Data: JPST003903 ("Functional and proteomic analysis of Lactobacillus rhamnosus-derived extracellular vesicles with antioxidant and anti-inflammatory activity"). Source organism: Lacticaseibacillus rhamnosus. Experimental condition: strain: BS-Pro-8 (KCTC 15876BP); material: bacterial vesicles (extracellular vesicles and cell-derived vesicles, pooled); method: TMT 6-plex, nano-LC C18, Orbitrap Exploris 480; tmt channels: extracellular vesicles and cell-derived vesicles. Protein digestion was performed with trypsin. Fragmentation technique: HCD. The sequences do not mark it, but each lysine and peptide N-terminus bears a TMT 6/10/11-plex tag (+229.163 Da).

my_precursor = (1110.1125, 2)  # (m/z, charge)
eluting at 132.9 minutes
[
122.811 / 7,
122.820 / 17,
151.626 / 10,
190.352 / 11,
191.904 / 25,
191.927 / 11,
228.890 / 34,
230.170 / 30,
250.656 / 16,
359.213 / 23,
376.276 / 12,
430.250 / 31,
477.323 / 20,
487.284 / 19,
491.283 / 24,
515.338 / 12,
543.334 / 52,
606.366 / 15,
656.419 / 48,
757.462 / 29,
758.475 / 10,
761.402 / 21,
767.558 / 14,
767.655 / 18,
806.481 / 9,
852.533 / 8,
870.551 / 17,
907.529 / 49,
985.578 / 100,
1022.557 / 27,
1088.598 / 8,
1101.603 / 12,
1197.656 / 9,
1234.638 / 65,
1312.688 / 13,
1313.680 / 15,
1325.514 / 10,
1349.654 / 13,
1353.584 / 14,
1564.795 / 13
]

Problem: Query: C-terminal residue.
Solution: Lysine (K).

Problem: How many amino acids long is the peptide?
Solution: A total of 16 residues.

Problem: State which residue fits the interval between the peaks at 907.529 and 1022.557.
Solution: The peaks are 115.028 apart, matching asparagine (N) with deamidation with residue mass 115.027.

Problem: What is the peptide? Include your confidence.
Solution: EALLTLDPDN(deam)TSLETK (99%)

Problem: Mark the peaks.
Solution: 230.170 tag ion, 359.213 b1, 376.276 y1, 430.250 b2, 477.323 y2, 515.338 a3, 543.334 b3, 606.366 y3, 656.419 b4, 757.462 b5, 806.481 y5, 852.533 b6-H2O, 870.551 b6, 907.529 y6, 985.578 b7, 1022.557 y7, 1101.603 prec-NH3^2, 1197.656 b9, 1234.638 y9, 1312.688 b10, 1313.680 b10 M+1, 1349.654 y10

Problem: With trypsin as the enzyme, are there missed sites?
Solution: There are none.

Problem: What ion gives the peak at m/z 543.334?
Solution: Ion b3 is the peak at m/z 543.334: the first 3 residues (EAL), charge 1+.

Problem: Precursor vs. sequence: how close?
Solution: m/z calculated: 1110.1066. Resulting error: +5.3 ppm.